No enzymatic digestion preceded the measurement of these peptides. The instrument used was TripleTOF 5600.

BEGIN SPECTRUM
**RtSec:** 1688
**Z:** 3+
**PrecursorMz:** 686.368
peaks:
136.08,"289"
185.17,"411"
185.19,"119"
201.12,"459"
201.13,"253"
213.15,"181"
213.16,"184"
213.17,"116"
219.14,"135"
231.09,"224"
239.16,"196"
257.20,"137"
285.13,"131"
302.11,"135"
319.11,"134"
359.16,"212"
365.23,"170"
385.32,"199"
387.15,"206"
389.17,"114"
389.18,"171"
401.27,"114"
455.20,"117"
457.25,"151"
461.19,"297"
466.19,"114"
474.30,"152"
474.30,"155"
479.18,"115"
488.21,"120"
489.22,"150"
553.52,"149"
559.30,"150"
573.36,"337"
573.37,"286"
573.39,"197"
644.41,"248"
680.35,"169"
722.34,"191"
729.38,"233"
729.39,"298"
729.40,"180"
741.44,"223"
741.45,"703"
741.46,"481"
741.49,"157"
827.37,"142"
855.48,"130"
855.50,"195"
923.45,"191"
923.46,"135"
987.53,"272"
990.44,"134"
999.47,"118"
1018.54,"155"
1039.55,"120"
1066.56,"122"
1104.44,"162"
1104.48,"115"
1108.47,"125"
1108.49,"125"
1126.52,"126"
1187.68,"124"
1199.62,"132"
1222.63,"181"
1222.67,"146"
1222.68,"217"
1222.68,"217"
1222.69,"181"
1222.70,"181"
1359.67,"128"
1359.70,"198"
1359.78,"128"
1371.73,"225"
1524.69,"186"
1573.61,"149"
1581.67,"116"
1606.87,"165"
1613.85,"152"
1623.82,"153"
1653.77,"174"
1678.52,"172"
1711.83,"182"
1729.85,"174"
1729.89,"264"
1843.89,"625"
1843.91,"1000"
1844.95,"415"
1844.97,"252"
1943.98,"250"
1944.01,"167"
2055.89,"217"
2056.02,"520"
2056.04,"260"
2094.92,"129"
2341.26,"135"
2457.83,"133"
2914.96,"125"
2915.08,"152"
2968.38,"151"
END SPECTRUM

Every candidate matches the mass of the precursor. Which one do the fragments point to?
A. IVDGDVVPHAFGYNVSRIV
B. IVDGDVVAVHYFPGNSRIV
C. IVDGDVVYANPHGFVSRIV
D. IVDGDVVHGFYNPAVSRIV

Choose D, IVDGDVVHGFYNPAVSRIV. Matches (b and y ions) = 8 for A, 7 for B, 8 for C and 12 for D.

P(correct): 0.99
Peak annotations: imm Y at 136.08; a2 at 185.17; b2 at 213.16; y4 at 474.30; y5 at 573.37; y6 at 644.41; y12 2+ at 680.35; y7 at 741.46; y8 at 855.50; y11 at 1222.67; y12 at 1359.70; b16-NH3 at 1653.77; y16 at 1729.89; y17 at 1844.95; y18 at 1944.01